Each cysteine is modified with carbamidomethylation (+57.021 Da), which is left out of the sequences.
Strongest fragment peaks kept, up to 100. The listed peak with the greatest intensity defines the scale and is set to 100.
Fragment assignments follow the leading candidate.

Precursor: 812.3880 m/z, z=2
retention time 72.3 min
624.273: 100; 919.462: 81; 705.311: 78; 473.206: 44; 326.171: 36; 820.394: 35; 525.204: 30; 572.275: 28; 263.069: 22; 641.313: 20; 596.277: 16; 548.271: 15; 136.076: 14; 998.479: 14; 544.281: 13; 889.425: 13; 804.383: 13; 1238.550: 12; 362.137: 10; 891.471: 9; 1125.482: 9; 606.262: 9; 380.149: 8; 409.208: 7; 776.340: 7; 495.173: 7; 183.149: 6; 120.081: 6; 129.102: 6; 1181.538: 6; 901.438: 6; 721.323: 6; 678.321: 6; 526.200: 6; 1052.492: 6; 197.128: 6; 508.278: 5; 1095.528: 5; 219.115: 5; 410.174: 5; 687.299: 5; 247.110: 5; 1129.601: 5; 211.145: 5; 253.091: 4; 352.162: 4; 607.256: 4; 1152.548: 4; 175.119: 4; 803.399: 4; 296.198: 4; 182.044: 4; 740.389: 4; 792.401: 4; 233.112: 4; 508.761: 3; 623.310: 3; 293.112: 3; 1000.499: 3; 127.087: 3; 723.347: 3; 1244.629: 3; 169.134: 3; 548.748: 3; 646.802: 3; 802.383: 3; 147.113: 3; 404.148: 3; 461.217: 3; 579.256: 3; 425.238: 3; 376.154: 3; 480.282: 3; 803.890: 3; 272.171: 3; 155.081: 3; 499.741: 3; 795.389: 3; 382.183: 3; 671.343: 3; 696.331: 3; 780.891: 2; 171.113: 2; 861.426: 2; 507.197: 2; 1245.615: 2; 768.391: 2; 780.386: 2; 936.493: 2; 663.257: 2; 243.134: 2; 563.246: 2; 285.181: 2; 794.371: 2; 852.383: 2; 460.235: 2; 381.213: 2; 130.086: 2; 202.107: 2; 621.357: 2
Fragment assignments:
y2+ +VD	233.112
y3+ +M[Oxidation]	380.149
y4+ +D	495.173
y6+ +PL	705.311
y7+ +V	804.383
y9+ +PV	1000.499
b4+	410.174
b5+ +D	525.204
b6+ +V	624.273
b7+ +P	721.323
b8+ +V	820.394
b9+ +V	919.462
b9++	460.235
b10++ +P	508.761
b11+ +L	1129.601
b12+ +D	1244.629
b13++ +M[Oxidation]	696.331
y3-H2O+	362.137
y6-CH4SO+	641.313
y6-H2O+	687.299
b5-H2O+	507.197
b6-H2O+	606.262
b7-H2O++	352.162
b8-H2O+	802.383
a4+	382.183
a6+	596.277
a8+	792.401
a9+	891.471
prec-CH4SO++	780.386
internal-VP-CO	169.134
internal-PL-CO	183.149
internal-VP	197.128
internal-PL	211.145
internal-M[Oxidation]V-CO	219.115
internal-M[Oxidation]V	247.110
internal-HD	253.091
internal-DM[Oxidation]	263.069
internal-VPV	296.198
internal-PLD	326.171
internal-LDM[Oxidation]	376.154
internal-VPLD	425.238
internal-PLDM[Oxidation]	473.206
internal-PLDM[Oxidation]V	572.275
internal-PVVPLD	621.357
prec-CH4SO++ isotope	780.891
Putative peptide: GSQHDVPVVPLDM[Oxidation]VD (prob. 99%)
Elemental formula: C69H110N18O25S; Calculated monoisotopic mass: 1622.7610 Da; Mass error: +0.3 ppm; Protein: Caspase-6 (Casp6, O08738); Position in protein: 148-162; Precursor neutral mass: 1622.761 Da; Cleavage: one end was not made by the enzyme; Order taken from the database: G1-H4, V14-D15

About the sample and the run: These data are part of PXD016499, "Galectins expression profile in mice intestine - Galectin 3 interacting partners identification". The analysed material came from Mus musculus. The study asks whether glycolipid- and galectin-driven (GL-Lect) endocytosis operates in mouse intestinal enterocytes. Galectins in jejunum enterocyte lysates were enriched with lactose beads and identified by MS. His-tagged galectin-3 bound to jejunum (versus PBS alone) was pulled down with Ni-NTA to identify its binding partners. Conditions of this sample: strain: C57BL/6; material: jejunum enterocytes. Proteolytic enzyme: trypsin. Fragmentation method: HCD.